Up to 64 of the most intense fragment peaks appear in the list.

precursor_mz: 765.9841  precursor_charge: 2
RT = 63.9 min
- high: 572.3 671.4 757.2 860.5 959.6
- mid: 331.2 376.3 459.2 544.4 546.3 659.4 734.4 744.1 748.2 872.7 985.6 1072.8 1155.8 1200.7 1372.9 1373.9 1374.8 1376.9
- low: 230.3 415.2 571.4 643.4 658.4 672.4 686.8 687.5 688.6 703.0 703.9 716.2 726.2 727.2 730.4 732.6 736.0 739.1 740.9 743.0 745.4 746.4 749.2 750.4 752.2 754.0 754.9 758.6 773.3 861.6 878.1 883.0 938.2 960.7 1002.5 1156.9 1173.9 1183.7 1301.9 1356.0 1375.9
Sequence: [TMT6plex]-TQLVSNLK[Acetyl]K[TMT6plex]
Certainty: secure, 99%
Modified residues: a TMT 6/10/11-plex tag on the N-terminus, acetylation on K8 and a TMT 6/10/11-plex tag on K9 | Calculated monoisotopic mass: 1529.9547 Da | Precursor mass error: -0.7 ppm | Bonds covered: 8 of 8 | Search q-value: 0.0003 | Protein: Aspartate aminotransferase, mitochondrial (GOT2, P00505) | Location: 356-364 | Species: Homo sapiens
Peak labels: 376.3 y(1), 546.3 y(2), 659.4 y(3), 773.3 y(4), 860.5 y(5), 959.6 y(6), 1072.8 y(7), 1200.7 y(8), 331.2 b(1), 459.2 b(2), 572.3 b(3), 671.4 b(4), 758.6 b(5), 985.6 b(7), 1155.8 b(8), 1183.7 y(8)-NH3, 544.4 a(3), 643.4 a(4), 730.4 a(5), 757.2 parent-H2O++, 672.4 b(4) M+1, 861.6 y(5) M+1, 960.7 y(6) M+1, 1156.9 b(8) M+1

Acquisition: Sample species: Homo sapiens. The proteins underwent trypsin digestion. Instrument and fragmentation method: Orbitrap Fusion, CID. Fragments were measured at unit resolution, so match them within 0.5 m/z.